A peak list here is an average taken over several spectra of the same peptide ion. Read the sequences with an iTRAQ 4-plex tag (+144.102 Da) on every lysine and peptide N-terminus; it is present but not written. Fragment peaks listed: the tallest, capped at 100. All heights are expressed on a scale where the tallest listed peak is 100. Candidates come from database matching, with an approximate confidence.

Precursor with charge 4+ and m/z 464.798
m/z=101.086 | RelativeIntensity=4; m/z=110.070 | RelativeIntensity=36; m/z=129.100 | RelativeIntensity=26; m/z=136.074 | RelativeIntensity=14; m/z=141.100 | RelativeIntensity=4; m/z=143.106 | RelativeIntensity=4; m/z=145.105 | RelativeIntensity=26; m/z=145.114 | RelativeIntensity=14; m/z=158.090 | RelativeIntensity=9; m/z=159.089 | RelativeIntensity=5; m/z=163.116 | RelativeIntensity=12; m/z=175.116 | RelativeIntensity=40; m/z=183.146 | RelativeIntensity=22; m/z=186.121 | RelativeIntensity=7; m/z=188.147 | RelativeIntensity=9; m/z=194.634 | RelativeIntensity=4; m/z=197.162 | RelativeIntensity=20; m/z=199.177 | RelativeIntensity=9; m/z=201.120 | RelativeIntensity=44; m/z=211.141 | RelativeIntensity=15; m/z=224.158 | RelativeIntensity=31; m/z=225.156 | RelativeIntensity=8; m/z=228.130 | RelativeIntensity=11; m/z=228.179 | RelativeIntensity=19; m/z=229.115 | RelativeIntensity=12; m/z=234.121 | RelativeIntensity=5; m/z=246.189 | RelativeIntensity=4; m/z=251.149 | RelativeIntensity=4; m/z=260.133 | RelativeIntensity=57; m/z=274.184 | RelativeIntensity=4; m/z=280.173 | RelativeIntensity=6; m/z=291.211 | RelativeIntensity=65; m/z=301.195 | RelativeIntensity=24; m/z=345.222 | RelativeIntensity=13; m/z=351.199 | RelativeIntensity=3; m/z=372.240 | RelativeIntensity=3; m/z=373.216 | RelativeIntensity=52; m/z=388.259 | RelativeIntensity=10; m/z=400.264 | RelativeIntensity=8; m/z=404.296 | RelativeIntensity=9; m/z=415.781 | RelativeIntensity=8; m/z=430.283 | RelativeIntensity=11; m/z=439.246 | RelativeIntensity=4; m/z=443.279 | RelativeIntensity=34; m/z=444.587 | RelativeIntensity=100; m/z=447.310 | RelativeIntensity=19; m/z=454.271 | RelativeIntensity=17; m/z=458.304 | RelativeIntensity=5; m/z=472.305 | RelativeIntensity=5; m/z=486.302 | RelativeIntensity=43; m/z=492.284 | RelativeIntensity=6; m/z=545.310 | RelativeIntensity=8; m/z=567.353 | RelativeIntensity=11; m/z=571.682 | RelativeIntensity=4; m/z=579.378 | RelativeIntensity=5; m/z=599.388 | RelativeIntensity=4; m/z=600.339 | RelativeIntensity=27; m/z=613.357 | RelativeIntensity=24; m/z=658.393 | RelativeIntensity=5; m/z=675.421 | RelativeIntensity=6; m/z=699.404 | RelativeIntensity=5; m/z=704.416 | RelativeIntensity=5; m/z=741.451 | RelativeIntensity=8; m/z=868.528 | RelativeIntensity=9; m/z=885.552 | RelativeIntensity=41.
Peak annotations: {"intact tag": 145.105, "int PL-CO": 183.146, "int ID-CO": 201.120, "int PL": 211.141, "y2 2+": 224.158, "int IN": 228.130, "int ID": 229.115, "b1": 260.133, "y1-NH3": 274.184, "y1": 291.211, "a2": 345.222, "b2": 373.216, "y2-NH3": 430.283, "int PLID": 439.246, "y6 2+": 443.279, "y2": 447.310, "a3": 458.304, "b3": 486.302, "y3-NH3": 545.310, "y7 2+": 579.378, "int INVK": 599.388, "b4": 600.339, "y4-NH3": 658.393, "y4": 675.421, "b5": 699.404, "y6-NH3": 868.528, "y6": 885.552}
Likeliest peptide: DIINVKPLIDRK 0.99
Modified residues: only the fixed ones; Elemental formula: C76[13C]9H150N21[15N]3O21; Stretches of unproven order: P7-L8, I9-D10

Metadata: Material from Arabidopsis thaliana was analysed. MS2 fragmentation method: HCD.